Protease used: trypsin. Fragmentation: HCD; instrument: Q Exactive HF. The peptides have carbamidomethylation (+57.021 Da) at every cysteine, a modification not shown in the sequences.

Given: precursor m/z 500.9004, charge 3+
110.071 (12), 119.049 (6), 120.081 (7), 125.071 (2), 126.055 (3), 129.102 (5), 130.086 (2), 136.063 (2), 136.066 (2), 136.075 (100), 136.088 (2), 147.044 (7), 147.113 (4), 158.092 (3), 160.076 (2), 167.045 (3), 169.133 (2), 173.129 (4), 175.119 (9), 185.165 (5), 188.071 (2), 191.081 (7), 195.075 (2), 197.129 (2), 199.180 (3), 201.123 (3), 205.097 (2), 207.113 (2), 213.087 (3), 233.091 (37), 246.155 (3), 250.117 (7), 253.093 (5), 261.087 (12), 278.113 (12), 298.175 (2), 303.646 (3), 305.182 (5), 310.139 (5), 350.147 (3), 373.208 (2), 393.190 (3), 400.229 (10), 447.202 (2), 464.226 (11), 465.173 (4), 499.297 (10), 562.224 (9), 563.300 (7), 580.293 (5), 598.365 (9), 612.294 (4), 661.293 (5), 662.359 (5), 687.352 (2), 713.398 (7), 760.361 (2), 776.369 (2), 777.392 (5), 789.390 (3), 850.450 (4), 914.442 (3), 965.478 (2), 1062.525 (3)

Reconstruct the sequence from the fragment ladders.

Given a precursor m/z of 500.9004 and a charge of 3+, the neutral mass equals 1499.679 Da.

y fragments, read from the C-terminus, starting with one water and one proton (19.018):
y1 175.119: +156.101 = R
y2 246.155: +71.036 = A
y3 393.190: +147.035 = M(+15.99)
y4 464.226: +71.036 = A
y5 563.300: +99.074 = V
y6 662.359: +99.059 = V
y7 777.392: +115.033 = D
y8 914.442: +137.050 = H
Mass difference, last y ion to MH+: 586.24 = an unread stretch

So far the sequence reads <gap 586.24>HDVVAM(+15.99)AR, with masses in place of the unread parts.

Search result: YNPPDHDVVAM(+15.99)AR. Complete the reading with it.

The gap of 586.24 is YNPPD, calculated 586.239.
The whole peptide comes to 1499.683 Da, against 1499.679 measured.

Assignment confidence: 0.99
Peak identities: imm(Y) (136.08), b2-NH3+ (261.09), b2+ (278.11), imm(H) (110.07), y4+ (464.23), y5-CH4SO+ (499.30), y4-CH4SO+ (400.23), int(PPDHD) (562.22), y1+ (175.12), y6-CH4SO+ (598.37), y5+ (563.30), a2+ (250.12), int(DH) (253.09), y7+ (777.39), int(PPD) (310.14), y6+ (662.36), int(PPDHDV) (661.29), y11-CH4SO++ (580.29), y8-CH4SO+ (850.45), y11++ (612.29), int(PDHD) (465.17), int(PD) (213.09), int(PDH) (350.15), y10-CH4SO+ (1062.53), y1-NH3+ (158.09), y2+ (246.16), y3+ (393.19), y8+ (914.44), y4-NH3+ (447.20), y9-CH4SO+ (965.48), y7-NH3+ (760.36)